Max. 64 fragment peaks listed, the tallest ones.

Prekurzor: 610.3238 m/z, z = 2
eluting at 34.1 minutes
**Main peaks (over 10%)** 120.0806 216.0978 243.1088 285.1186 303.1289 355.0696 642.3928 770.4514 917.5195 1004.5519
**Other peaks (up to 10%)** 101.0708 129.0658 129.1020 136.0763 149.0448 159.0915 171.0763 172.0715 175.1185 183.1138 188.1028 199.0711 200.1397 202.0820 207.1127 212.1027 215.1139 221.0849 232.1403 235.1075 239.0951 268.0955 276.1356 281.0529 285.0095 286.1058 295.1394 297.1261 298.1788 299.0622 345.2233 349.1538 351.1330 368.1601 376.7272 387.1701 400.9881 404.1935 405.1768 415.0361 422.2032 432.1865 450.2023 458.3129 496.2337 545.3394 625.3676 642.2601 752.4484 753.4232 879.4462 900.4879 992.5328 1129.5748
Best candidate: TNSFQPSLLGR
Match confidence: confident
Chemical formula: C53H86N16O17; Share of listed intensity explained: 67%; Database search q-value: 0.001; Measured neutral mass: 1218.633 Da; Specificity: one end was not made by the enzyme
Identified fragments:
- Imm-Q, 101.0708
- Imm-F, 120.0806
- y1, 175.1185
- a2, 188.1028
- b2-NH3, 199.0711
- internal NS, 202.0820
- internal SF-CO, 207.1127
- y2-NH3, 215.1139
- b2, 216.0978
- y2, 232.1403
- internal SF, 235.1075
- internal FQ, 276.1356
- b3-H2O, 285.1186
- b3-NH3, 286.1058
- b3, 303.1289
- y3, 345.2233
- y7-H2O²⁺, 376.7272
- a4, 422.2032
- b4-H2O, 432.1865
- b4, 450.2023
- y4, 458.3129
- y5, 545.3394
- y6-NH3, 625.3676
- y6, 642.3928
- y7-NH3, 753.4232
- y7, 770.4514
- y8-NH3, 900.4879
- y8, 917.5195
- y9, 1004.5519

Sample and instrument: Sample from Homo sapiens. Experimental condition: strain: HEK293T; material: cells, anti-FLAG immunoprecipitate (DVL3 gel band); genotype: FLAG-DVL3 overexpression; treatment: TTBK2 co-expression; extract: unenriched digest. Proteolytic enzyme: trypsin. Data were collected with HCD fragmentation on LTQ Orbitrap Elite.